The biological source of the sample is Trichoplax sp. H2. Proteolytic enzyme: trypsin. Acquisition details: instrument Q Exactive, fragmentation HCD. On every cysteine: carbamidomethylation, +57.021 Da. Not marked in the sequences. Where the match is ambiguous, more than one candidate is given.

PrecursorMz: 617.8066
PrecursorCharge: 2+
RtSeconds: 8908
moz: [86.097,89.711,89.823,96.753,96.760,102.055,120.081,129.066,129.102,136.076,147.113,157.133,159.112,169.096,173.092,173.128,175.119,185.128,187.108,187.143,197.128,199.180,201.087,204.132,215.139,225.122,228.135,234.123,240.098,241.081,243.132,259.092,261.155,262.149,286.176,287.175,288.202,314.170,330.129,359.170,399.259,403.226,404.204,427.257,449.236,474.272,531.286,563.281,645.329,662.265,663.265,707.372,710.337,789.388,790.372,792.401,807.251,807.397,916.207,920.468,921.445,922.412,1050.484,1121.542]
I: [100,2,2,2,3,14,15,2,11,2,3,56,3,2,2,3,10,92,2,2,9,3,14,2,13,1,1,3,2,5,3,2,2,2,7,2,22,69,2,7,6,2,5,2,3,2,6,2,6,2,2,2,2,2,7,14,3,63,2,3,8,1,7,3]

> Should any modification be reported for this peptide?
None to report.

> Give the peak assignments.
- y1, 175.119
- y2, 288.202
- y3, 403.226
- y4, 474.272
- y5, 531.286
- y6, 645.329
- y7, 792.401
- y8, 921.445
- y9, 1050.484
- y10, 1121.542
- b2, 185.128
- b3, 314.170
- a2, 157.133
- a3, 286.176
- GA internal, 129.066
- AE-CO internal, 173.092
- AE internal, 201.087
- EE-H2O internal, 241.081
- EE internal, 259.092
- AEE internal, 330.129
- imm L/I, 86.097
- imm E, 102.055
- imm F, 120.081

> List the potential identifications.
1) LAEEFNGADLR, probability 99%
Likely also present: IAEIPFNSTNK (2+, m/z 617.33): y1 147.113, y2 261.155, b4 427.257, y4 449.236, y5 563.281, y7 807.397